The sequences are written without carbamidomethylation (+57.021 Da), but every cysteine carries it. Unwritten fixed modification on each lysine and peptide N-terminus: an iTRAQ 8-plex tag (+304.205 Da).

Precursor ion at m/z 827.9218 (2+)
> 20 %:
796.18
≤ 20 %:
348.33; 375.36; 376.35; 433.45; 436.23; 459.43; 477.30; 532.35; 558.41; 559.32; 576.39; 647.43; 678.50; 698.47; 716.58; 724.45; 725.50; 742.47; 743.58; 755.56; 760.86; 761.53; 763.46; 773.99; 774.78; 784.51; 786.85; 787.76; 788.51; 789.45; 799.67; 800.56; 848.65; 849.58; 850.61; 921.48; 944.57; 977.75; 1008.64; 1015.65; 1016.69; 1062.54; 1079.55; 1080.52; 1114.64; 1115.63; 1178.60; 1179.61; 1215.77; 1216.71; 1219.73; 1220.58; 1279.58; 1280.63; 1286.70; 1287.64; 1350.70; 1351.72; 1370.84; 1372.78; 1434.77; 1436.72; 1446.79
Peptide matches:
#1 ATVASDQIEM(+15.99)NR | high
Elemental formula: C60[13C]7H115N20[15N]O25S
Calculated mass: 1653.8299 Da
Precursor mass error: -0.5 ppm
Share of listed intensity explained: 31%
Backbone bonds with an ion: 7 of 11
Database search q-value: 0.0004
Residues the ladder does not order: Q7-E9, M10-R12
Assigned peaks: a1 (348.33), b1 (376.35), y3 (436.23), b2-H2O (459.43), b2 (477.30), b3-H2O (558.41), b3-H2O 13C (559.32), b3 (576.39), b4 (647.43), y6-H2O (788.51), b6 (849.58), b6 13C (850.61), y7 (921.48), y8 (1008.64), y9 (1079.55), y9 13C (1080.52), y10 (1178.60), y10 13C (1179.61), b9 (1219.73), y11 (1279.58), y11 13C (1280.63)

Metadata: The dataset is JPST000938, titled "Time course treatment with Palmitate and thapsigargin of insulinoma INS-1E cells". The sample material stems from Rattus rattus. Sample conditions: material: INS-1E insulinoma cells; strain: INS-1E. Protease: trypsin. Measured on LTQ Orbitrap Velos (CID). Fragments were measured at unit resolution, so match them within 0.5 m/z.